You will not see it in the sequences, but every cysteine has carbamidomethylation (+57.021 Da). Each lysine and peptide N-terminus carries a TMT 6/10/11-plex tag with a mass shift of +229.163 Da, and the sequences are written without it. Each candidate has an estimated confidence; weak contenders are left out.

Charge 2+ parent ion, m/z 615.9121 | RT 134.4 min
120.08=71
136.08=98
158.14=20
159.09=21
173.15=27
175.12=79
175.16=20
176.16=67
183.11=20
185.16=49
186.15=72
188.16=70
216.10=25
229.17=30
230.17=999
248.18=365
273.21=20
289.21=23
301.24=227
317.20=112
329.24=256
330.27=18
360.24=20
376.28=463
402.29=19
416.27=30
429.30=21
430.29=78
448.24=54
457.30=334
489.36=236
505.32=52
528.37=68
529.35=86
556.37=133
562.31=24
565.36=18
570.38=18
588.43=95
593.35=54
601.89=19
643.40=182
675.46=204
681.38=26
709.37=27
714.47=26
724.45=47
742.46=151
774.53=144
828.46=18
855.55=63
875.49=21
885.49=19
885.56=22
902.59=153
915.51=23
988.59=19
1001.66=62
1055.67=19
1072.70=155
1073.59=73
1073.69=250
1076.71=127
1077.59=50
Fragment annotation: 230.17 (tag ion); 301.24 (a1+); 329.24 (b1+); 376.28 (y1+); 429.30 (a2+); 457.30 (b2+); 489.36 (y2+); 528.37 (a3+); 556.37 (b3+); 588.43 (y3+); 643.40 (b4+); 675.46 (y4+); 714.47 (a5+); 724.45 (b5-H2O+); 742.46 (b5+); 774.53 (y5+); 855.55 (b6+); 885.56 (y6-NH3+); 902.59 (y6+)
Sequences that fit:
1) VQVSVLK: 99%
Elemental formula: C51[13C]8H105N11[15N]2O14
Theoretical neutral mass: 1229.8113 Da
Matched intensity: 60%
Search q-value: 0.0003
Source protein: Argininosuccinate synthase (ASS1, P00966)
Protein positions: 349-355
Species: Homo sapiens
Order taken from the database: none

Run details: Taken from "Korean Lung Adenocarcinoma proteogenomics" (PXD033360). The biological source of the sample is Homo sapiens. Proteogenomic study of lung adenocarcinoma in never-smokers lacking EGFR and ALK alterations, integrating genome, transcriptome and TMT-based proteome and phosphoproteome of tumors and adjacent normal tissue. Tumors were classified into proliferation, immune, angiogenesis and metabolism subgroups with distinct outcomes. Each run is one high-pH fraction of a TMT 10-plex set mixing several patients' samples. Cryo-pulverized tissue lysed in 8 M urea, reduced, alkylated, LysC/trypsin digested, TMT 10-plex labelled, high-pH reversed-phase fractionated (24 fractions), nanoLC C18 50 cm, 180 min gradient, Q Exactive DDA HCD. Conditions of this sample: material: lung tissue; clinical group: never-smoker lung adenocarcinoma without EGFR or ALK alteration; extract: tryptic peptides, high-pH reversed-phase fraction, global proteome; fraction: 21. Enzyme used for proteolysis: trypsin. Note that the data were acquired on Q Exactive with HCD fragmentation.